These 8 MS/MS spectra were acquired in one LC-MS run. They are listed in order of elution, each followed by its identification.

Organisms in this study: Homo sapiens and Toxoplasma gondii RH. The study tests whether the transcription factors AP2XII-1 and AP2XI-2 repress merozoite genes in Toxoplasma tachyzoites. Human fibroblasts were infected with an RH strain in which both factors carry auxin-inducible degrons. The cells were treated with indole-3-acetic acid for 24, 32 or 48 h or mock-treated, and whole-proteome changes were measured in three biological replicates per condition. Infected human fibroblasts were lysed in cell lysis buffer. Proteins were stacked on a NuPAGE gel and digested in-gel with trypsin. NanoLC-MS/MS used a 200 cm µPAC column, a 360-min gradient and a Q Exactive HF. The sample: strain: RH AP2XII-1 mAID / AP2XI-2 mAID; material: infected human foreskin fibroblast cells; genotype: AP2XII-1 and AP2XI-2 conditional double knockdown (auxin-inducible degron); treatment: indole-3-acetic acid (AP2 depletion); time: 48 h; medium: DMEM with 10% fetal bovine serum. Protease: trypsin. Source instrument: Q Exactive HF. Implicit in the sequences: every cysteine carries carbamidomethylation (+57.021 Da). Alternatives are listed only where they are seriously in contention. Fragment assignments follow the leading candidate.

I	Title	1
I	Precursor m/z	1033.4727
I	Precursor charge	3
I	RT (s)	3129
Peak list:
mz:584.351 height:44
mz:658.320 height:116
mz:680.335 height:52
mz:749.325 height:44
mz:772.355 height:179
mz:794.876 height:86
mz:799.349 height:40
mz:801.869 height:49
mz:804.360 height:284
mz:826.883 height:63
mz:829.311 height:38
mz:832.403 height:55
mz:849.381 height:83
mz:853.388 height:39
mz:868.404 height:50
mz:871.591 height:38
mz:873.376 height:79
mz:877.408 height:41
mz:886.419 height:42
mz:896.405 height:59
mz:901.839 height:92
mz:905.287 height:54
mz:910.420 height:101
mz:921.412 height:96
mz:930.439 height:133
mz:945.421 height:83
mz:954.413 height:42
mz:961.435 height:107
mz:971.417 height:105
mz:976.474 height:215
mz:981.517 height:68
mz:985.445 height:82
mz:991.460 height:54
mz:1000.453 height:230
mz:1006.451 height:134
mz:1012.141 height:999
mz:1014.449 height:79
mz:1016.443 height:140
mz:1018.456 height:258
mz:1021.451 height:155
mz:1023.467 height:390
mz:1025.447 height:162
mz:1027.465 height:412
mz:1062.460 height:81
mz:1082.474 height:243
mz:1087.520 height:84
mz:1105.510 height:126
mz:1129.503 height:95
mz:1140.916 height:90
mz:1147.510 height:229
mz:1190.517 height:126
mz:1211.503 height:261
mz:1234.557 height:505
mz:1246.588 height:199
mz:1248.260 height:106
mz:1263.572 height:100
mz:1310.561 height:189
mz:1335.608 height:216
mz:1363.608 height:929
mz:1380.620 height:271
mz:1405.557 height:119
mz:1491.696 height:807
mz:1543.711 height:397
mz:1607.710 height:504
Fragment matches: {"680.335": "y5", "772.355": "y14-CH4SO++", "794.876": "b13++", "804.360": "y14++", "832.403": "y7-CH4SO", "868.404": "y15++", "886.419": "b15-NH3++", "896.405": "y7", "976.474": "b8", "1000.453": "b17-NH3++", "1012.141": "parent-CH4SO+++", "1025.447": "y8", "1027.465": "parent-H2O+++", "1082.474": "y9", "1087.520": "b9-H2O", "1105.510": "b9", "1147.510": "y10-CH4SO", "1211.503": "y10", "1234.557": "b10", "1246.588": "y11-CH4SO", "1310.561": "y11", "1335.608": "a11", "1363.608": "b11", "1491.696": "b12", "1543.711": "y14-CH4SO", "1607.710": "y14"}
Sequences that fit:
  EVLAYREDEEEKPAEVEGESEM[+15.9949]KEEK (90%)
Stretches of unproven order: E1-D8, A14-E15, S20-E21, M22-K26

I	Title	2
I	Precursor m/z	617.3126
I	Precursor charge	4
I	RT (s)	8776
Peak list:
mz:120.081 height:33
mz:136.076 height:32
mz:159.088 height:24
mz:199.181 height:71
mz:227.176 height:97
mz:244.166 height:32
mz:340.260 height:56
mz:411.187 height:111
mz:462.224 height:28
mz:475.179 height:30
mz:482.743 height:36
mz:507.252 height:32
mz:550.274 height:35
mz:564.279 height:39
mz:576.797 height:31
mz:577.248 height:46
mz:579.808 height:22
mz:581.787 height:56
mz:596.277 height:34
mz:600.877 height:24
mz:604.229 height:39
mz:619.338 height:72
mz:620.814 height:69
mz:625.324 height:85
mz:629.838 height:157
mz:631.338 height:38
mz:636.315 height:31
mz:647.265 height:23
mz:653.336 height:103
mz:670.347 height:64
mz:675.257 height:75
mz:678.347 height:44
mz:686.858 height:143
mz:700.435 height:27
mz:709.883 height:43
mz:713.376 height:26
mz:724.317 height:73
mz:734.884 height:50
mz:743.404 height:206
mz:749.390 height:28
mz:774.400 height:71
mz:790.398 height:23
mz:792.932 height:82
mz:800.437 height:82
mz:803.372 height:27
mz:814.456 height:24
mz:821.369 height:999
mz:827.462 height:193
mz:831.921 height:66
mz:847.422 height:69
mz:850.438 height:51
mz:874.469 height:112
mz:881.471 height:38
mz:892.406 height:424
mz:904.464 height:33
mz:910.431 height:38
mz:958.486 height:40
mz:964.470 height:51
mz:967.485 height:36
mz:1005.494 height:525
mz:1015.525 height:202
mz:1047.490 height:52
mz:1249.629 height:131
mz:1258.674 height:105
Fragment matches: {"120.081": "F immonium", "136.076": "Y immonium", "629.838": "y10++", "678.347": "y11-NH3++", "686.858": "y11++", "734.884": "y12-NH3++", "743.404": "y12++", "790.398": "y6-NH3", "792.932": "y13++", "874.469": "y14++", "904.464": "y7", "1258.674": "y10"}
Sequences that fit:
  GQAFGEEYVLNPTRPFNHYVK (90%)
Stretches of unproven order: G1-E7, P12-R14, P15-K21
Probable co-eluting peptide: GTDSIEPHGMPVDLLDR (3+, m/z 617.97): y5 631.338, y7 827.462, y9 1015.525, y11 1249.629

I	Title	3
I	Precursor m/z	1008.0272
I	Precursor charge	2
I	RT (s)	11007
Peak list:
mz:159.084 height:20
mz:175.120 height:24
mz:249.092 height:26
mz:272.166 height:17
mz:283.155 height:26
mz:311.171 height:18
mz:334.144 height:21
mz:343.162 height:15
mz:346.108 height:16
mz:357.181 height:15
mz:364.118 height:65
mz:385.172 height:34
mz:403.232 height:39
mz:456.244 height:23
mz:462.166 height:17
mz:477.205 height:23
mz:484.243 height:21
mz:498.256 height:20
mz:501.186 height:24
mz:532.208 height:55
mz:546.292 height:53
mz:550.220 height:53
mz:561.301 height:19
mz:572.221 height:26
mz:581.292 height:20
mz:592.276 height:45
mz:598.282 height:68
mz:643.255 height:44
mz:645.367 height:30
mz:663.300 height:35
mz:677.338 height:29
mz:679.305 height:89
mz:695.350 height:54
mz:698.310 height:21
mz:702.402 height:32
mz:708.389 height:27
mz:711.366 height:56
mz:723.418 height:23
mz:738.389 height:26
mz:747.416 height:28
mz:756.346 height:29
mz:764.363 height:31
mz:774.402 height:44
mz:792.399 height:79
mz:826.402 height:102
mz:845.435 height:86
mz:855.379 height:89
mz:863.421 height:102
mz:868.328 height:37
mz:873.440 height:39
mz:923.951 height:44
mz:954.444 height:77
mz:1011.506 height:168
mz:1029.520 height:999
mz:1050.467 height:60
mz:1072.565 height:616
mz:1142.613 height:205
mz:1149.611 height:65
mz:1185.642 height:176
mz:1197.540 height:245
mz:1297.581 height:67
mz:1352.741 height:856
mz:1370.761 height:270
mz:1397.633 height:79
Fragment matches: {"249.092": "int M[+15.9949]T", "334.144": "b3", "343.162": "int EVN", "346.108": "int M[+15.9949]TD-H2O", "364.118": "int M[+15.9949]TD", "385.172": "int PSAE", "456.244": "int EVNL", "477.205": "int M[+15.9949]TDL", "484.243": "int PSAEV", "532.208": "b5-H2O", "546.292": "y5", "550.220": "b5", "598.282": "int PSAEVN", "645.367": "y6", "663.300": "b6", "774.402": "y7", "845.435": "y8", "873.440": "b8", "1011.506": "y10-H2O", "1029.520": "y10", "1142.613": "y11", "1352.741": "y13"}
Sequences that fit:
  SVM[+15.9949]TDLPIIPSAEVNLDGK (99%)
Stretches of unproven order: S1-M3, T4-D5, P7-I8, P10-S11, N15-K19

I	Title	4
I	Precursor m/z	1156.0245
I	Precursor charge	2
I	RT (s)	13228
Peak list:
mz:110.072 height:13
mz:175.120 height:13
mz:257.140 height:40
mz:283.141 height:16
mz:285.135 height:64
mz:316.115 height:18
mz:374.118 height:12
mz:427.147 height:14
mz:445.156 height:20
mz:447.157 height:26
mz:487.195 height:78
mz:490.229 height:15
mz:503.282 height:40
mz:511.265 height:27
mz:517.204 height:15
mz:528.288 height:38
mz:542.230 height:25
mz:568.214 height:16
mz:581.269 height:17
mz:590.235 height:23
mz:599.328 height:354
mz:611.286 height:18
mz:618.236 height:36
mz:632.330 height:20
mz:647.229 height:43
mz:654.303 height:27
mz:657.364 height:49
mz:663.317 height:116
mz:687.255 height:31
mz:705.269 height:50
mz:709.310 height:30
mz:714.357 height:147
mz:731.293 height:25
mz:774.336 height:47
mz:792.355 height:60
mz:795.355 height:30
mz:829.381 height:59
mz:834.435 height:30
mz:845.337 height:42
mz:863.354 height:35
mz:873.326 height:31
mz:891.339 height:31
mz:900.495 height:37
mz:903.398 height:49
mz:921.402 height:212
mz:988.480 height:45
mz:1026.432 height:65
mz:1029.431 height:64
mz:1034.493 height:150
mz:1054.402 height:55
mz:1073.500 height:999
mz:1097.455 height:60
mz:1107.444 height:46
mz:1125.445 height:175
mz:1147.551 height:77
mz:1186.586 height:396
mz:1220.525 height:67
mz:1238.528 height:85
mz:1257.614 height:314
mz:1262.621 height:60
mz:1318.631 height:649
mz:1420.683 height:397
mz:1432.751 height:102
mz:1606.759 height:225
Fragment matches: {"110.072": "H immonium", "175.120": "y1", "257.140": "a2", "283.141": "int PGQ", "285.135": "b2", "487.195": "b4", "511.265": "y5-NH3", "528.288": "y5", "590.235": "a5", "599.328": "y6", "618.236": "b5", "687.255": "b6-H2O", "705.269": "b6", "714.357": "y7", "829.381": "y8", "863.354": "a7", "873.326": "b7-H2O", "891.339": "b7", "1054.402": "b8", "1073.500": "y10", "1097.455": "a9", "1107.444": "b9-H2O", "1125.445": "b9", "1186.586": "y11", "1220.525": "b10-H2O", "1238.528": "b10", "1257.614": "y12", "1420.683": "y13", "1606.759": "y14"}
Sequences that fit:
  HFSDMSWYALPFDDAPGQAR (99%)
Stretches of unproven order: H1-F2, S3-D4, P11-F12, P16-A19

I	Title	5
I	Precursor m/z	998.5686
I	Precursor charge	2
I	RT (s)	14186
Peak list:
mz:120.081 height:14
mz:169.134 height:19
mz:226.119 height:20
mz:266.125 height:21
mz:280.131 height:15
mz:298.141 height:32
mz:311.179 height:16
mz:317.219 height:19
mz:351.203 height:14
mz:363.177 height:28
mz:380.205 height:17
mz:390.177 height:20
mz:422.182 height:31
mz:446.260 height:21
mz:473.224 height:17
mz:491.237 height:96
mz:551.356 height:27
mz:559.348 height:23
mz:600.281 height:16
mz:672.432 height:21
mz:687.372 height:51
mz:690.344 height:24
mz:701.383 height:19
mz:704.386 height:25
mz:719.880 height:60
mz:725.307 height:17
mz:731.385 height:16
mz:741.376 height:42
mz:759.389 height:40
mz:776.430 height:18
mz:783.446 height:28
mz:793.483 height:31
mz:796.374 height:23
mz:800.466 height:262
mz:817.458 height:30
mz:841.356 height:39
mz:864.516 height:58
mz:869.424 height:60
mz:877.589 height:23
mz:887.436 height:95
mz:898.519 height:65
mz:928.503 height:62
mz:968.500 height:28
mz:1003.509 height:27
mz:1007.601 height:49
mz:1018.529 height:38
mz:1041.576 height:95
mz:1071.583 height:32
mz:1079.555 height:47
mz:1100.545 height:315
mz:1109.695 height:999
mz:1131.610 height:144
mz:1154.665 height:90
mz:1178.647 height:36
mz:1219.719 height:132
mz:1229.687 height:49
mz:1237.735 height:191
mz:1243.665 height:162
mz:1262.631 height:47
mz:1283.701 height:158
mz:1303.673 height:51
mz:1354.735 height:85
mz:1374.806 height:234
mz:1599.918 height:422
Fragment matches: {"226.119": "int PQ", "266.125": "int QH", "280.131": "b3-H2O", "298.141": "b3", "317.219": "y3", "363.177": "int PQH", "446.260": "y4", "491.237": "int PQHQ", "551.356": "int PLVQL", "559.348": "y5", "672.432": "y6", "731.385": "a7", "741.376": "b7-H2O", "759.389": "b7", "783.446": "y7-NH3", "800.466": "y14++", "869.424": "b8-H2O", "887.436": "b8", "898.519": "y16++", "1079.555": "b10-H2O", "1109.695": "y10", "1178.647": "b11-H2O", "1219.719": "y11-H2O", "1237.735": "y11", "1374.806": "y12", "1599.918": "y14"}
Sequences that fit:
  EAPVPQHQPLVQLLEAVK (99%)
Stretches of unproven order: E1-A2, P5-Q6, P9-Q12, A16-K18

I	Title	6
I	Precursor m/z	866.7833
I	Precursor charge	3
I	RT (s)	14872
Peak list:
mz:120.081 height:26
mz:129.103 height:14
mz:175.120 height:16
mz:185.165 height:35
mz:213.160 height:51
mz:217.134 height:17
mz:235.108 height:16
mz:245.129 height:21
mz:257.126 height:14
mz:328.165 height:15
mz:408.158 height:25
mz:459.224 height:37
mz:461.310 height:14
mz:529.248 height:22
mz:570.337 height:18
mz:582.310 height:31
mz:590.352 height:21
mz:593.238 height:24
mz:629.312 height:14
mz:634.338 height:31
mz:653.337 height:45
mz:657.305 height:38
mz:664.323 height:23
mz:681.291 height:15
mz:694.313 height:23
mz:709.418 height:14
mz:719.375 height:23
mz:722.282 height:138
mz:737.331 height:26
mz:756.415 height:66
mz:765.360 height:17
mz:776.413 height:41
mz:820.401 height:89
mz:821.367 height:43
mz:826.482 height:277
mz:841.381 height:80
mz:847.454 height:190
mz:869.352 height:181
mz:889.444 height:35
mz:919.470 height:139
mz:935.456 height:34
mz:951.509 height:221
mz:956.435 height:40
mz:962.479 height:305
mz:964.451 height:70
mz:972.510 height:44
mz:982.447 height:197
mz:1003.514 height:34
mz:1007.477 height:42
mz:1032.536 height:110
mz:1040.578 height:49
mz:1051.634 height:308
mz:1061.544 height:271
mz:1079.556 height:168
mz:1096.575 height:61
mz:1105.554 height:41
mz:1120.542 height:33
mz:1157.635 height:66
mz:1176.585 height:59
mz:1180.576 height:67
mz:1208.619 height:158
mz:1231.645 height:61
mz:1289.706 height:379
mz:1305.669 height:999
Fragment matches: {"120.081": "F immonium", "129.103": "y1-H2O", "185.165": "a2", "213.160": "b2", "408.158": "int PYM[+15.9949]", "459.224": "int PFVD", "461.310": "y4", "590.352": "y5", "593.238": "int PYM[+15.9949]GGA", "653.337": "y12++", "719.375": "b6", "776.413": "b7", "847.454": "y8", "962.479": "y9", "1061.544": "y10", "1180.576": "b11", "1208.619": "y11", "1305.669": "y12"}
Sequences that fit:
  VLVPYM[+15.9949]GGAEFLPFVDAGEESVKK (90%)
Stretches of unproven order: V1-L2, V3-M6, G8-F11, A17-E19, S21-K24

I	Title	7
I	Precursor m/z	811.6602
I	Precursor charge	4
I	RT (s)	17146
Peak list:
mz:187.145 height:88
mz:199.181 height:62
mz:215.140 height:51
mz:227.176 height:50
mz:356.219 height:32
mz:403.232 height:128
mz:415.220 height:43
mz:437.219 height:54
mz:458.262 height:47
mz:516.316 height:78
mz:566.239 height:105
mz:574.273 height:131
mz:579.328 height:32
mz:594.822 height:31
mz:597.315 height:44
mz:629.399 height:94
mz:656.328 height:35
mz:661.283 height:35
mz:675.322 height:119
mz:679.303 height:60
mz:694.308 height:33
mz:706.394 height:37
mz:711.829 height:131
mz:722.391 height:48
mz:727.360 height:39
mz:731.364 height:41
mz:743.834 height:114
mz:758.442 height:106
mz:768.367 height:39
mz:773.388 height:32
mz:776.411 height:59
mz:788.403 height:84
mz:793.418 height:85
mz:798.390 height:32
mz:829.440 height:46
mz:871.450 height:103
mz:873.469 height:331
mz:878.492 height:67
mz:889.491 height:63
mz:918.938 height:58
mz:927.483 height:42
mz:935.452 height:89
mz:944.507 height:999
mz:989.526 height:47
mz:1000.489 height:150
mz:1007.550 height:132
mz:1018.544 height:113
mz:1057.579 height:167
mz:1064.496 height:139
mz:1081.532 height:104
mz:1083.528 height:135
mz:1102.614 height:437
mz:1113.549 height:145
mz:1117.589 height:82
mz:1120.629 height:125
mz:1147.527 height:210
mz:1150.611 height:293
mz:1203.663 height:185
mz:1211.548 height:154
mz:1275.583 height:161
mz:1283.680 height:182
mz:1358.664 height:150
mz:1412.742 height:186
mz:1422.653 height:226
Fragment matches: {"199.181": "a2", "227.176": "b2", "356.219": "b3", "415.220": "int AETI", "437.219": "y3", "458.262": "b8-NH3++", "574.273": "y4", "661.283": "y10-H2O++", "675.322": "y5", "711.829": "y11-CH4SO++", "743.834": "y11++", "788.403": "y6", "871.450": "y7-CH4SO", "935.452": "y7", "944.507": "b17-NH3++", "1000.489": "y8-CH4SO", "1064.496": "y8", "1147.527": "y19-H2O++", "1275.583": "y10-CH4SO", "1422.653": "y11-CH4SO"}
Sequences that fit:
  LLEVNLLHSPQVAETIFQM[+15.9949]EM[+15.9949]LTHFDR (90%)
Stretches of unproven order: V4-I16, F17-M19, F25-R27

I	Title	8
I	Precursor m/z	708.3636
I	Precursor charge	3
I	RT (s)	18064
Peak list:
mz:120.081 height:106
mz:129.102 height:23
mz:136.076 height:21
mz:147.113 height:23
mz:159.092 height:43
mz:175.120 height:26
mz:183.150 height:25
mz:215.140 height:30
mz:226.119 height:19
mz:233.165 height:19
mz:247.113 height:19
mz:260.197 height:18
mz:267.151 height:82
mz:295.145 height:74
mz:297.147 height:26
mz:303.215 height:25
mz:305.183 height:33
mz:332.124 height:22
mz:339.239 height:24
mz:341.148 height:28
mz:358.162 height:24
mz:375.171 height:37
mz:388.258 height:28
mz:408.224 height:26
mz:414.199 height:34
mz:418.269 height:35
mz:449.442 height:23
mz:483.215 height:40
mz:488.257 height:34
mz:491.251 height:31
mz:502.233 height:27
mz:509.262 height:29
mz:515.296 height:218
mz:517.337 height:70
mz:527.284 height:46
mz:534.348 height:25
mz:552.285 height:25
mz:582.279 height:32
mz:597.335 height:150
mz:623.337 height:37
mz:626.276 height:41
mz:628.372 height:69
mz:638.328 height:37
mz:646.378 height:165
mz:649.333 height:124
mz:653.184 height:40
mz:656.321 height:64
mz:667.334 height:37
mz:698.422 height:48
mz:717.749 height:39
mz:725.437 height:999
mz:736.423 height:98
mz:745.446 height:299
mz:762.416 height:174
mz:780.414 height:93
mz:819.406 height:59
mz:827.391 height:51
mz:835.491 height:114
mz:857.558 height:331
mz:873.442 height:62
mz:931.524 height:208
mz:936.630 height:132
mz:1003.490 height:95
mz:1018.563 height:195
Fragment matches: {"120.081": "F immonium", "129.102": "y1-H2O", "147.113": "y1", "159.092": "W immonium", "305.183": "y3", "414.199": "b4", "418.269": "y4", "502.233": "int SWVE", "517.337": "y5", "527.284": "b5", "628.372": "y6-H2O", "646.378": "y6", "656.321": "b6", "745.446": "y7", "931.524": "y8", "1003.490": "y18-H2O++", "1018.563": "y9"}
Sequences that fit:
  VADQLESFSQSWVEVLSAK (99%)
Stretches of unproven order: V1-Q4, S7-Q10, S17-A18